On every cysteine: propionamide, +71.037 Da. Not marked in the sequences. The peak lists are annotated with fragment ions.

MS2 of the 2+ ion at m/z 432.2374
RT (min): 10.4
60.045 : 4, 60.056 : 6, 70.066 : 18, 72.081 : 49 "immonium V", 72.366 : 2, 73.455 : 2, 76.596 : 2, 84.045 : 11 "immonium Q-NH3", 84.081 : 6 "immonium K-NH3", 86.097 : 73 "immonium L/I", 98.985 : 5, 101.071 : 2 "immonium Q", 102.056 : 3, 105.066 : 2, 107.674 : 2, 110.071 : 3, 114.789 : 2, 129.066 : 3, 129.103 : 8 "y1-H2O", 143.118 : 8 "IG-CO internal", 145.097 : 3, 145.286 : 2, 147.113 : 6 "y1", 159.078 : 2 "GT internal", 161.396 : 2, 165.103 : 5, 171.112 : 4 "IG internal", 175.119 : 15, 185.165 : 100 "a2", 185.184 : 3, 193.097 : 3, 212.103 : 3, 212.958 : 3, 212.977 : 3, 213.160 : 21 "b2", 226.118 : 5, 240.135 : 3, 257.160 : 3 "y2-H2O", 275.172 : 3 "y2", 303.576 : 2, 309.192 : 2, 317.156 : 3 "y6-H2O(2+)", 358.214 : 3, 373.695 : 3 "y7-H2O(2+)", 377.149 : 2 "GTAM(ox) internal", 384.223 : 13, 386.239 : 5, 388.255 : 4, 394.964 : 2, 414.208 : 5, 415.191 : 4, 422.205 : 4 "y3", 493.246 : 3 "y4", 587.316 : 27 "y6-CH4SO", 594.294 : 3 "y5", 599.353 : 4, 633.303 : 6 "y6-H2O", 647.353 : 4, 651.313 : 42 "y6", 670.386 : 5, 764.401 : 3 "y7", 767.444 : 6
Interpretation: VIGTAM(ox)QK
Confidence: confident
Theoretical neutral mass: 862.4582 Da | Precursor mass error: +2.3 ppm | Explained intensity: 71% | Bonds covered: 7 of 7 | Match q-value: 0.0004 | Precursor neutral mass: 862.460 Da | Order not fixed by the main ion series: none

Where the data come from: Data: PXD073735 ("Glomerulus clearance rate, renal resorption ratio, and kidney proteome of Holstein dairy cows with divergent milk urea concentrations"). Species of origin: Bos taurus. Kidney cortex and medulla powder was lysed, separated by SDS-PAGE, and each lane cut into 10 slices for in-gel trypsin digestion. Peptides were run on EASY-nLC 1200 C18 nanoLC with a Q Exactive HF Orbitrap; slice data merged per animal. Conditions of this sample: strain: German Holstein; material: kidney cortex and medulla; medium: total mixed ration, 15% crude protein. Digest: trypsin. Acquisition instrument: Q Exactive HF.